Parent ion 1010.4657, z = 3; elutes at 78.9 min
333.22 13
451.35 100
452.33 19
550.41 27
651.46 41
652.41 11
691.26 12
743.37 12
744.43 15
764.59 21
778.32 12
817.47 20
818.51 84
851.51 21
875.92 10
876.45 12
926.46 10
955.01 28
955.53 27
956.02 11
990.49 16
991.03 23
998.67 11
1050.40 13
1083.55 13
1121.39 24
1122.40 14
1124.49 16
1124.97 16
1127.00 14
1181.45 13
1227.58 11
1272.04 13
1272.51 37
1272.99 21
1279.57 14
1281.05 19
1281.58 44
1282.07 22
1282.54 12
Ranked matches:
  (ac)-M(ox)EEEGGSSGGAAGTSADGGDGGEQLLTVK(tmtpro) (0.90)
Modified residues: acetylation on the N-terminus, oxidation on M1 and a TMTpro tag on K29
Calculated monoisotopic mass: 3028.3740 Da
Mass error: +0.4 ppm
Explained intensity: 51%
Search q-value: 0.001
Species: Homo sapiens
Neutral mass: 3028.375 Da
Interpreted peaks: y1 (451.35) | y1 M+1 (452.33) | y2 (550.41) | y3 (651.46) | y3 M+1 (652.41) | b6 (691.26) | y4 (764.59) | b7 (778.32) | y15^2+ (876.45) | y16^2+ (926.46) | y17^2+ (955.01) | y18^2+ (990.49) | b11 (1050.40) | y21^2+ (1083.55) | b12 (1121.39) | b12 M+1 (1122.40) | b25-H2O^2+ (1124.49) | y22^2+ (1127.00) | y25^2+ (1227.58) | b14 (1279.57) | b28-H2O^2+ (1281.05)

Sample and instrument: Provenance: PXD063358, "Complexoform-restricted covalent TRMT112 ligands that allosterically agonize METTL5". Sample from Homo sapiens. The sample: strain: Ramos; material: cells; extract: streptavidin enrichment of probe-labelled proteins (protein-directed ABPP); method: TMT multiplex, MS3, Orbitrap; multiplexed conditions: DMSO or competitors FWG-1A, FWG-1B, FWG-2A, FWG-2B (50 µM, 3 h) followed by alkyne probes FWG-3A, FWG-3B, FWG-4A, FWG-4B (10 µM, 1 h); fraction: 03. Enzymatic digestion was performed using trypsin. Fragmentation technique: CID. Fragment m/z values are accurate only to about 0.5.